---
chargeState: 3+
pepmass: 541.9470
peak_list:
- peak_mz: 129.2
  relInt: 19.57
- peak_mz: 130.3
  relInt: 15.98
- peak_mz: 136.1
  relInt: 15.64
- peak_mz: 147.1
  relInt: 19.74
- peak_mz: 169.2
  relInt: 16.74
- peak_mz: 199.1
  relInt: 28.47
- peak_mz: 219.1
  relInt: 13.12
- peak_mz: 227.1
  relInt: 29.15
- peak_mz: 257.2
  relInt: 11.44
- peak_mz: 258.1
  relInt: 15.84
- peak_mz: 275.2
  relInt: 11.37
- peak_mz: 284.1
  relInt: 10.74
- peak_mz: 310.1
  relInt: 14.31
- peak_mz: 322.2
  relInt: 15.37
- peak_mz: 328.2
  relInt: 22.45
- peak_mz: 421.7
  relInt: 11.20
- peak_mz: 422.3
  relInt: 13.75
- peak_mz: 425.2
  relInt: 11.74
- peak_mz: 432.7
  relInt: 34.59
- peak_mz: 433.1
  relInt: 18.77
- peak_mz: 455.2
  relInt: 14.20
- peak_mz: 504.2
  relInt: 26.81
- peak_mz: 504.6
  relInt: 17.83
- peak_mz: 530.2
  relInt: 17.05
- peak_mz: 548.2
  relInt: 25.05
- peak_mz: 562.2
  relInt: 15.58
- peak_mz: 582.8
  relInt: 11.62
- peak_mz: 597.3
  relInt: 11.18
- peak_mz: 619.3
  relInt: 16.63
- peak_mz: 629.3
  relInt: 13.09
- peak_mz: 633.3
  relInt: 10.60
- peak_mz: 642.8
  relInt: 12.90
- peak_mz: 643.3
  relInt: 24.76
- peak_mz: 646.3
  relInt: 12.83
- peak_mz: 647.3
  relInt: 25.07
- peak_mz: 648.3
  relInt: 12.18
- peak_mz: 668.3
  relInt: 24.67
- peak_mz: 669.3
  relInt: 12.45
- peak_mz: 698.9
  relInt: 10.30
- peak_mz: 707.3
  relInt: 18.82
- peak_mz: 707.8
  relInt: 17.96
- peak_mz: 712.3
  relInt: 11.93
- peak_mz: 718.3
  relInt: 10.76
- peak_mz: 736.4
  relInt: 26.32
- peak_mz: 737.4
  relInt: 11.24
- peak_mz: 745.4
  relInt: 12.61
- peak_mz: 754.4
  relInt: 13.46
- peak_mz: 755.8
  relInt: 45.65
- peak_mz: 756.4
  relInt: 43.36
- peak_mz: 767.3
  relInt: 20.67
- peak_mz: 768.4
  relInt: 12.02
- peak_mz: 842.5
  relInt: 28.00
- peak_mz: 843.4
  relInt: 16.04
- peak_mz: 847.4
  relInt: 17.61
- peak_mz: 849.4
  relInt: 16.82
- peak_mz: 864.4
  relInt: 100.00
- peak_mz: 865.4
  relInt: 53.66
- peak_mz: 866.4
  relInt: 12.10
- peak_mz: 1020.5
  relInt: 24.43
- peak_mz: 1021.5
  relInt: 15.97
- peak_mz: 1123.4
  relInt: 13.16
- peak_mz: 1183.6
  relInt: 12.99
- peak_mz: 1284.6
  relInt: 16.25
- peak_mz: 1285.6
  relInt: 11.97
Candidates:
1) IPETYGVPVEEIQK plus a sodium ion in place of a proton (+21.982 Da), site not determined (prob. 0.90)
Protein match: Fructose-1,6-bisphosphate aldolase (Tery_4099, Q10XB7)
Location: 252-265
Peak identities:
147.1	y1
275.2	y2
668.3	y5
767.3	y6
864.4	y7
432.7	y7(2+)
1020.5	y9
1183.6	y10
1284.6	y11
642.8	y11(2+)
707.3	y12(2+)
755.8	y13(2+)
258.1	y2-NH3
847.4	y7-NH3
633.3	a6
136.1	imm. Y
669.3	y5 isotope
768.4	y6 isotope
865.4	y7 isotope
1021.5	y9 isotope
1285.6	y11 isotope

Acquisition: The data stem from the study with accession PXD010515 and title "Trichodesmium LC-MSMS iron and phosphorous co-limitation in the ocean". The material is from Trichodesmium erythraeum IMS101. Sample details: strain: IMS101. The protein sample was treated with trypsin for digestion. Note that the instrument was Orbitrap Fusion. Fragment m/z values are accurate only to about 0.5.